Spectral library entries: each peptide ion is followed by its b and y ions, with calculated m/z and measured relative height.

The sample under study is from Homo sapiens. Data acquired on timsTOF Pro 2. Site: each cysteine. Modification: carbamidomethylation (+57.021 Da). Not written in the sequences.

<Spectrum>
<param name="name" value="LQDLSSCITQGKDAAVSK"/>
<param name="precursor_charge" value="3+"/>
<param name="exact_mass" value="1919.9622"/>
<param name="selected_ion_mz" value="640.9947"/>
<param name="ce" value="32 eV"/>
<mz>234.145 242.150 333.213 357.177 388.219 404.250 470.261 475.287 502.772 557.293 559.314 590.314 639.330 644.325 682.846 718.409 726.362 775.431 782.904 804.356 840.417 903.489 904.446 1004.537 1117.621 1277.652 1364.684 1451.716</mz>
<y>40.3 58.4 53.2 92.2 80.5 66.2 14.3 13.0 39.0 35.1 32.5 32.5 77.9 55.9 45.5 41.6 100.0 33.8 59.7 14.3 71.4 48.0 14.3 75.3 48.0 13.0 16.9 14.3</y>
<annotation>"y2+" "b2+" "y3+" "b3+" "y8++" "y4+" "b4+" "y5+" "y10++" "b5+" "y11++" "y6+" "y12++" "b6+" "y13++" "y7+" "y14++" "y8+" "y15++" "b7+" "y16++" "y9+" "y17++" "y10+" "y11+" "y12+" "y13+" "y14+"</annotation>
</Spectrum>

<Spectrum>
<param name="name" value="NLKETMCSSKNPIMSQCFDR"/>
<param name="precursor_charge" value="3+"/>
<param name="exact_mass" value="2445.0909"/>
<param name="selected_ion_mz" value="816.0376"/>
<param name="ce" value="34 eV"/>
<mz>485.272 647.300 695.826 698.329 717.360 752.368 812.336 865.376 877.391 943.376 981.420 1045.942 1109.989 1153.513 1179.550</mz>
<y>76.4 61.1 15.3 13.9 58.3 30.6 13.9 63.9 13.9 34.7 15.3 100.0 15.3 30.6 15.3</y>
<annotation>"b4+" "b11++" "b12++" "y11++" "b6+" "b13++" "y6+" "y14++" "b7+" "y7+" "y16++" "y17++" "y18++" "y9+" "b10+"</annotation>
</Spectrum>

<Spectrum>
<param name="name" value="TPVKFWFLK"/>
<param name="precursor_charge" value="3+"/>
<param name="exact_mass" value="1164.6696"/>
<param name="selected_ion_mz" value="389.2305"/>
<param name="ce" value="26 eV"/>
<mz>407.265 593.345 740.413 868.508 967.576</mz>
<y>48.1 38.5 19.2 100.0 44.2</y>
<annotation>"y3+" "y4+" "y5+" "y6+" "y7+"</annotation>
</Spectrum>

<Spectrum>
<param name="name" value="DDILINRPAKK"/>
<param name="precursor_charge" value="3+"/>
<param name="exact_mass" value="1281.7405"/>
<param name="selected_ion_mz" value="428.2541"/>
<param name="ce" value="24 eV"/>
<mz>147.113 344.145 357.224 413.767 443.298 457.229 469.259 470.309 526.851 570.313 584.364 599.399 713.442 826.526 939.610</mz>
<y>65.5 63.1 59.5 73.8 31.0 61.9 77.4 86.9 27.4 13.1 100.0 59.5 57.1 27.4 13.1</y>
<annotation>"y1+" "b3+" "y6++" "y7++" "y4+" "b4+" "b8++" "y8++" "y9++" "b5+" "y10++" "y5+" "y6+" "y7+" "y8+"</annotation>
</Spectrum>

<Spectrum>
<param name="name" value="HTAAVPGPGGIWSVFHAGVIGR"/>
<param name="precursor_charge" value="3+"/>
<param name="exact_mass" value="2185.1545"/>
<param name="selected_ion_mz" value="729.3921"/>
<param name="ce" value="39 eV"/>
<mz>310.151 345.224 355.209 381.188 423.217 444.293 480.257 501.314 572.352 572.799 709.410 776.923 853.960 856.479 955.547 958.510 1042.579 1228.659</mz>
<y>9.8 32.5 19.5 45.5 32.5 8.9 33.3 16.3 34.2 17.9 46.3 26.8 100.0 48.0 48.8 8.1 34.2 17.1</y>
<annotation>"b3+" "y3+" "y7++" "b4+" "b10++" "y4+" "b5+" "y5+" "y6+" "b12++" "y7+" "y15++" "y17++" "y8+" "y9+" "b11+" "y10+" "y11+"</annotation>
</Spectrum>

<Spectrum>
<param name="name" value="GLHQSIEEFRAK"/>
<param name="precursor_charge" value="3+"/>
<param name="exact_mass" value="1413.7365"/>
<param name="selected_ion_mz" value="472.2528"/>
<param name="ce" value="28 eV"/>
<mz>308.172 374.251 383.198 436.230 490.264 521.319 523.262 636.346 650.362 765.389 779.405 892.489 979.521</mz>
<y>58.6 53.5 64.6 8.6 73.3 81.1 40.5 33.6 100.0 9.5 68.1 12.1 9.5</y>
<annotation>"b3+" "y3+" "b7++" "b4+" "y8++" "y4+" "b5+" "b6+" "y5+" "b7+" "y6+" "y7+" "y8+"</annotation>
</Spectrum>

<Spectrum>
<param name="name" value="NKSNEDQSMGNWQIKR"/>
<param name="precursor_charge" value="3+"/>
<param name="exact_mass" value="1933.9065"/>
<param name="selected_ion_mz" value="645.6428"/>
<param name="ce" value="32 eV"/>
<mz>303.214 330.177 365.722 416.298 422.743 451.254 452.194 544.357 573.263 624.319 681.833 688.290 696.286 730.436 816.348 846.892 901.500 1032.541 1119.573 1362.658 1391.564</mz>
<y>71.8 32.1 92.3 61.5 12.8 41.0 19.2 69.2 53.9 70.5 51.3 61.5 12.8 14.1 37.2 100.0 53.9 71.8 12.8 28.2 48.7</y>
<annotation>"y2+" "b3+" "y5++" "y3+" "y6++" "y7++" "b8++" "y4+" "b5+" "y10++" "y11++" "b6+" "b12++" "y5+" "b7+" "y14++" "y7+" "y8+" "y9+" "y11+" "b12+"</annotation>
</Spectrum>

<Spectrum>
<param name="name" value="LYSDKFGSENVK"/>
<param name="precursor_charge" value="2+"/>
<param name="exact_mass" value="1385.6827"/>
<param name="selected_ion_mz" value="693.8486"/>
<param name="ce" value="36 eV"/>
<mz>246.181 277.155 360.224 364.187 479.214 489.267 576.299 633.320 754.377 780.389 811.398 908.484 1023.511 1027.473 1110.543 1141.516 1240.584</mz>
<y>10.6 74.0 55.8 40.4 35.6 9.6 9.6 100.0 37.5 77.9 49.0 38.5 52.9 9.6 65.4 23.1 11.5</y>
<annotation>"y2+" "b2+" "y3+" "b3+" "b4+" "y4+" "y5+" "y6+" "b6+" "y7+" "b7+" "y8+" "y9+" "b9+" "y10+" "b10+" "b11+"</annotation>
</Spectrum>